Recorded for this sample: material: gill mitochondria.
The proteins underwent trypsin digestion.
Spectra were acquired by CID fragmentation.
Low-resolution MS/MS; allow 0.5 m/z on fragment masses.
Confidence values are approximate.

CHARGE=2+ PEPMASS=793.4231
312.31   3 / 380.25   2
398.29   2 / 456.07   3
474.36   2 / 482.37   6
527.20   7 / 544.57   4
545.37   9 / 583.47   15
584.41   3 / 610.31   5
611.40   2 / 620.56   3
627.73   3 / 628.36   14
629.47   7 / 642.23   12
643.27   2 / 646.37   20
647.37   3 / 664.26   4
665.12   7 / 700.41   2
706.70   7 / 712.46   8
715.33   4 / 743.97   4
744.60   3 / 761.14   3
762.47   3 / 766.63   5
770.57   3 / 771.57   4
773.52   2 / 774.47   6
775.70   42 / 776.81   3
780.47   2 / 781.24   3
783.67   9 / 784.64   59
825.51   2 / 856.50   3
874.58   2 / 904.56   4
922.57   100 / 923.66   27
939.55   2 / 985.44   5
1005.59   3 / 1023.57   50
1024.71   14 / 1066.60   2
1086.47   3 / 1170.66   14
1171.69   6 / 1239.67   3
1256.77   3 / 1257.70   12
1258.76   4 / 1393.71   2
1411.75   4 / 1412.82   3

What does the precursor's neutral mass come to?
The expression (m/z − 1.00728) × 2 evaluates to 1584.832 Da.

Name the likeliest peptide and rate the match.
VGTASFTPLETGIHR
How sure: 99%

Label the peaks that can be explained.
y2 (312.31) | b5-H2O (398.29) | y4 (482.37) | b6-H2O (545.37) | y5 (583.47) | y5 isotope (584.41) | b7-H2O (646.37) | b7-H2O isotope (647.37) | b7 (664.26) | y6 (712.46) | y14++ (743.97) | precursor-H2O++ (784.64) | y7 (825.51) | b9-H2O (856.50) | b9 (874.58) | y8-H2O (904.56) | y8 (922.57) | y8 isotope (923.66) | y9-H2O (1005.59) | y9 (1023.57) | y9 isotope (1024.71) | y10 (1170.66) | y10 isotope (1171.69) | y11-H2O (1239.67) | b13-H2O (1256.77) | y11 (1257.70) | y11 isotope (1258.76) | b14-H2O (1393.71)

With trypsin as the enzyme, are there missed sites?
The peptide contains none.

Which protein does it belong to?
Calponin-homology (CH) domain-containing protein (A0A8W8IQJ7), residues 404 to 418 (shared; other genes: 2).